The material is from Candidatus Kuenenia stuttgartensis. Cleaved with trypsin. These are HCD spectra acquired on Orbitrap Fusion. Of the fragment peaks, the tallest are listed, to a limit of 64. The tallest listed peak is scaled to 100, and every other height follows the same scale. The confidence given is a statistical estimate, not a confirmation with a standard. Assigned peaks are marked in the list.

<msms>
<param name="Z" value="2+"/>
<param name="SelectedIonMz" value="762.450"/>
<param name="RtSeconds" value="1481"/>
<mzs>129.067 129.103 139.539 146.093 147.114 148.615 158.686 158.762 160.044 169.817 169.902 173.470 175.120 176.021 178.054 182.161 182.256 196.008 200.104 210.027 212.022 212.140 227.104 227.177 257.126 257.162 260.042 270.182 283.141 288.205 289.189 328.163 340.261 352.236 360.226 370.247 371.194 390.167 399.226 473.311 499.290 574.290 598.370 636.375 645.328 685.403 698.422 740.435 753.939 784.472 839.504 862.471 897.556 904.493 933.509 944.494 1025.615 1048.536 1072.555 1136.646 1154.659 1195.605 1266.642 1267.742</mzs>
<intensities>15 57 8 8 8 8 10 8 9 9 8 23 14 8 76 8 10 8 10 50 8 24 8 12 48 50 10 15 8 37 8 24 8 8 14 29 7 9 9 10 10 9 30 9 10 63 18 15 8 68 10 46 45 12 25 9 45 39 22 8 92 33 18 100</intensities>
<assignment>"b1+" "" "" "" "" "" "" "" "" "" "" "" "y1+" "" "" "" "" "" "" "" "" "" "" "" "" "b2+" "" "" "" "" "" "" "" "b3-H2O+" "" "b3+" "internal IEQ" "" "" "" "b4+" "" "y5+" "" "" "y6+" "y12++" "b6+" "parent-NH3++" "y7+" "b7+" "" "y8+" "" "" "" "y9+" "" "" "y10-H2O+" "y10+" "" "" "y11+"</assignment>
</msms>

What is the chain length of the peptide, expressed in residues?
Residues: 13.

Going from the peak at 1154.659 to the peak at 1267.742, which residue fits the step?
They sit 113.083 apart, and that matches leucine or isoleucine (L/I) (residue mass 113.084).

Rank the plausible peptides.
[Carbamidomethyl]-AKIEQLVSPIVNR
Probability: 0.85

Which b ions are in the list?
b1, b2, b3, b4, b6 and b7.